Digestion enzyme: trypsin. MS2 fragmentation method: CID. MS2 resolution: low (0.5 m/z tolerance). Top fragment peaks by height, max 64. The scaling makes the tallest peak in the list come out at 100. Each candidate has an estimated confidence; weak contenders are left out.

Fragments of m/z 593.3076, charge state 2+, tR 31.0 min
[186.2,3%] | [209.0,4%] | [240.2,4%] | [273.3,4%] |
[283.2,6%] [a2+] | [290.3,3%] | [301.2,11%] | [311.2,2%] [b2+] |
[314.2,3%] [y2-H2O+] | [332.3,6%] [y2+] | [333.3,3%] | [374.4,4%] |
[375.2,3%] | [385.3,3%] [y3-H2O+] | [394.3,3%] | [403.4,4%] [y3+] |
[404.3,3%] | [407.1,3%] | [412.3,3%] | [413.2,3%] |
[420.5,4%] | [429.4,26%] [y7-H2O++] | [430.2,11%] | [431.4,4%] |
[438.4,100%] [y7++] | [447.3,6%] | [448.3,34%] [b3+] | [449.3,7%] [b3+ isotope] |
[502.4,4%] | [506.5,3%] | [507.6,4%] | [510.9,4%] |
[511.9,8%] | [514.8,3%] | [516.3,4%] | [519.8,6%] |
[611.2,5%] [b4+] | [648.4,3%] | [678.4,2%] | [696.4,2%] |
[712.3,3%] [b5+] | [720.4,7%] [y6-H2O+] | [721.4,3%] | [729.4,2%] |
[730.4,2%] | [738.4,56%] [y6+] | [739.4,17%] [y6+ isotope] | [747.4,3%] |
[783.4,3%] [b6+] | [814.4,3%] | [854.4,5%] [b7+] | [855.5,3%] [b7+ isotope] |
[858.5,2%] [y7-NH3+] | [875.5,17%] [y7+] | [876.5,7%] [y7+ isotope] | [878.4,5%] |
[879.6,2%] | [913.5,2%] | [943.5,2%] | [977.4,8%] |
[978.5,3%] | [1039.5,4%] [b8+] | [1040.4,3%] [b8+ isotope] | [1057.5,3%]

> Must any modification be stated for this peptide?
Yes, the following: carbamidomethylation on K8.

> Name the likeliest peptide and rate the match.
FYHYTAAK[Carbamidomethyl]K
Conf.: highly likely

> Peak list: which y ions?
y2, y3, y6 and y7.

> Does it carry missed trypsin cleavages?
The peptide contains none.